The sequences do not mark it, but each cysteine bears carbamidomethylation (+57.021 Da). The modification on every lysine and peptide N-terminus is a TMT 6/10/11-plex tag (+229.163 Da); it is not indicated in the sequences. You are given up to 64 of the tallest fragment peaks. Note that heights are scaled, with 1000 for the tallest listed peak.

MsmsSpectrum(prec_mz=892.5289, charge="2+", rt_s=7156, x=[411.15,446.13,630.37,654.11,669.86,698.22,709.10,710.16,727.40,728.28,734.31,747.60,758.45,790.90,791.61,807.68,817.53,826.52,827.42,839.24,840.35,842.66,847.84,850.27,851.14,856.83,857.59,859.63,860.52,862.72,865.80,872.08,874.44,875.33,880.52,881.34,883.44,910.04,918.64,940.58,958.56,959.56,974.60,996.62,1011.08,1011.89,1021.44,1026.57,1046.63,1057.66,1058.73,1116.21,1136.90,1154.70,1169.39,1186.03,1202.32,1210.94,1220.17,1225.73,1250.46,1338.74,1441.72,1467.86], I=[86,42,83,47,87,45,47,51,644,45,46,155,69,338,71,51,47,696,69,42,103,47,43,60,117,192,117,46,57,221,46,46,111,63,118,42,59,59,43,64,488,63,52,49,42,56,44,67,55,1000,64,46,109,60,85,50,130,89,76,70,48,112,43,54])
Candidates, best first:
1) ISSIQSIVPALEIAN: confident, 99%
Chemical formula: C77[13C]4H139N18[15N]O25; Calculated mass: 1783.0294 Da; Share of listed intensity explained: 50%; Source protein: 60 kDa heat shock protein, mitochondrial (HSPD1, P10809); Location: 251-265; Taxon: Homo sapiens
Assigned peaks: 446.13 is y4, 727.40 is y7, 826.52 is y8, 1026.57 is y10, 1441.72 is y14, 758.45 is b5, 958.56 is b7, 1057.66 is b8, 1225.73 is b10, 1338.74 is b11, 1467.86 is b12, 940.58 is b7-H2O, 817.53 is a6, 630.37 is y6 or b4, 728.28 is y7+i, 959.56 is b7+i, 1058.73 is b8+i

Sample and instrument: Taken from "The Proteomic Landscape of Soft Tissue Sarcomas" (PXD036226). The sample was sourced from Homo sapiens. FFPE deparaffinisation, heat lysis, FASP trypsin digestion, TMT 11-plex labelling with pooled reference (131C), high-pH reversed-phase fractionation into 10 fractions, nanoLC on C18 50 cm, Orbitrap Fusion Lumos SPS-MS3. Recorded for this sample: material: formalin-fixed paraffin-embedded tumour tissue; clinical group: soft tissue sarcoma; mixed: 10 sarcoma patient samples plus pooled reference; fraction: high-pH fraction 04. For digestion, trypsin was used. Mass spectrometer: Orbitrap Fusion Lumos. Fragmentation method: CID. Fragment tolerance: 0.5 m/z.